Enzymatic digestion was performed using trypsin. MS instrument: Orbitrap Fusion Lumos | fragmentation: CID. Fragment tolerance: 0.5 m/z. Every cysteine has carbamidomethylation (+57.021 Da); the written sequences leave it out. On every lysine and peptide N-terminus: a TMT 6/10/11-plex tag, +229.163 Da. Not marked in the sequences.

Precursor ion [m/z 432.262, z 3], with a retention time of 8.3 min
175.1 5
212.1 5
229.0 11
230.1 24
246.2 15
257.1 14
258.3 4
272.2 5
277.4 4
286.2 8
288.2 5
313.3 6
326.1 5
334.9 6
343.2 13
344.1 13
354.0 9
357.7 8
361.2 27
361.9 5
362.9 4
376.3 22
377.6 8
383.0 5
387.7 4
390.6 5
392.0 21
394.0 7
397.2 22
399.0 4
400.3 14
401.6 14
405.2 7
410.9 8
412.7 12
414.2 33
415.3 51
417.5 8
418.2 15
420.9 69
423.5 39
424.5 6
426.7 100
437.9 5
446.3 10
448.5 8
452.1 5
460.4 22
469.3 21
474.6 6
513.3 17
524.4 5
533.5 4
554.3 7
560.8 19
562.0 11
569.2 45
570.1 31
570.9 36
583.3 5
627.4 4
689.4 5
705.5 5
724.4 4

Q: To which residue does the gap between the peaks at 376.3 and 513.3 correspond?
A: Observed 137.0, residue mass 137.1, matched to histidine (H).

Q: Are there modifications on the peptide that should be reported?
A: No reportable modification.

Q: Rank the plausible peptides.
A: RGQPNHK
Certainty: 95%

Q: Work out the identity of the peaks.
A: [(376.3, "y1+"), (513.3, "y2+"), (257.1, "y2++"), (627.4, "y3+"), (724.4, "y4+"), (286.2, "b3++"), (392.0, "b5++"), (460.4, "b6++"), (415.3, "a2+")]

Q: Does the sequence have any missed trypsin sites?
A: 1; cleavage was missed after R1.

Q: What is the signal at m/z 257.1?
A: The peak at m/z 257.1 is y2++: the last 2 residues (HK), charge 2+.

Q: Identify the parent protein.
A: Gamma-glutamylaminecyclotransferase (Ggact, Q923B0), residues 12 to 18.

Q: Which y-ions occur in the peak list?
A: y1, y2, y3 and y4.